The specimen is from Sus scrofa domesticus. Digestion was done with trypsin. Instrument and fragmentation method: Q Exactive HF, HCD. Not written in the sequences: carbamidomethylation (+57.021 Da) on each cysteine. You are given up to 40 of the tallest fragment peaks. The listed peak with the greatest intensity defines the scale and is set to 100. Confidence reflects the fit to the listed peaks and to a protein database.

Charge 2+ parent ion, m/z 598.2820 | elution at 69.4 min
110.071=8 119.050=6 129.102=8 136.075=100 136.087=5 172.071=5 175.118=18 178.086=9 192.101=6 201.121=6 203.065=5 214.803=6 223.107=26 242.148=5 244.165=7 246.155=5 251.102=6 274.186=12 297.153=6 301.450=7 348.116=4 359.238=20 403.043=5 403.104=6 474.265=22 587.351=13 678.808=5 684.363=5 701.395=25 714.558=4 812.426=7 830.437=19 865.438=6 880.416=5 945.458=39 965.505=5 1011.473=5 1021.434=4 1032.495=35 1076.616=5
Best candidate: YSDENLDLAR (99%)
Elemental formula: C50H78N14O20
Theoretical neutral mass: 1194.5517 Da
Error: -1.9 ppm
Intensity explained: 71%
Bonds covered: 9 of 9
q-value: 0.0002
Taxon: Sus scrofa
Peaks accounted for: 136.075: immonium Y, 175.118: y1, 203.065: int(SD), 223.107: a2, 246.155: y2, 251.102: b2, 348.116: b3-H2O, 359.238: y3, 474.265: y4, 587.351: y5, 684.363: y6-NH3, 701.395: y6, 812.426: y7-H2O, 830.437: y7, 945.458: y8, 1021.434: b9, 1032.495: y9